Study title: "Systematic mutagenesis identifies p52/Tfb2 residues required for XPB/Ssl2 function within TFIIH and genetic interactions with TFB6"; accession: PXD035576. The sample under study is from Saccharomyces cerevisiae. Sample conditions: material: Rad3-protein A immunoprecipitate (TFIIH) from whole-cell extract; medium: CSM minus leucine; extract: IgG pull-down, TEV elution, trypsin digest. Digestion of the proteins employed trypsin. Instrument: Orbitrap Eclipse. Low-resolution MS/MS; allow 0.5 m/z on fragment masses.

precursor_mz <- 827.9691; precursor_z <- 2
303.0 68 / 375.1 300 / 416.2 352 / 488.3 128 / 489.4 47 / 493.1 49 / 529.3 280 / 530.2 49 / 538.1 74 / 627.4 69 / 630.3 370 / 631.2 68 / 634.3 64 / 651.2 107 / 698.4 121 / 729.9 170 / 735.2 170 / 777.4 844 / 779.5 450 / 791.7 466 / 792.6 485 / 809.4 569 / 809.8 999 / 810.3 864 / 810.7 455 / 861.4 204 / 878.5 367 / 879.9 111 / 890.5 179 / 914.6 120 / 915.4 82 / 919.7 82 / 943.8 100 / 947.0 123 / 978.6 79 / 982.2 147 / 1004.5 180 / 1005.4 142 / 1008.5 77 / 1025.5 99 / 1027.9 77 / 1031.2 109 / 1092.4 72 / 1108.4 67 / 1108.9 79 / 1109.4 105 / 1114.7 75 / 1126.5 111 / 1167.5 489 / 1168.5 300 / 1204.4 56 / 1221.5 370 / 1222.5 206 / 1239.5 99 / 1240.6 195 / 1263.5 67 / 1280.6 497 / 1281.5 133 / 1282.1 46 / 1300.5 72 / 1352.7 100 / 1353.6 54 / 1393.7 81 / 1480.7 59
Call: NFILYNIFTILQR
Probability: 99%
Modifications: none; Formula: C80H123N19O19; Precursor mass error: -0.4 ppm; Intensity explained: 49%; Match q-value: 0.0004; Protein match: Cytochrome B pre-mRNA-processing protein 2 (CBP2, P03874); Species: Saccharomyces cerevisiae
Labelled peaks: 303.0 = y2, 375.1 = b3, 416.2 = y3, 488.3 = b4, 489.4 = b4 iso1, 529.3 = y4, 530.2 = y4 iso1, 630.3 = y5, 631.2 = y5 iso1, 634.3 = b5-NH3, 651.2 = b5, 777.4 = y6, 861.4 = b7-NH3, 878.5 = b7, 890.5 = y7, 1004.5 = y8, 1005.4 = y8 iso1, 1008.5 = b8-NH3, 1025.5 = b8, 1108.4 = b9-H2O, 1126.5 = b9, 1167.5 = y9, 1168.5 = y9 iso1, 1221.5 = b10-H2O, 1222.5 = b10-H2O iso1, 1239.5 = b10, 1280.6 = y10, 1281.5 = y10 iso1, 1352.7 = b11, 1353.6 = b11 iso1, 1393.7 = y11, 1480.7 = b12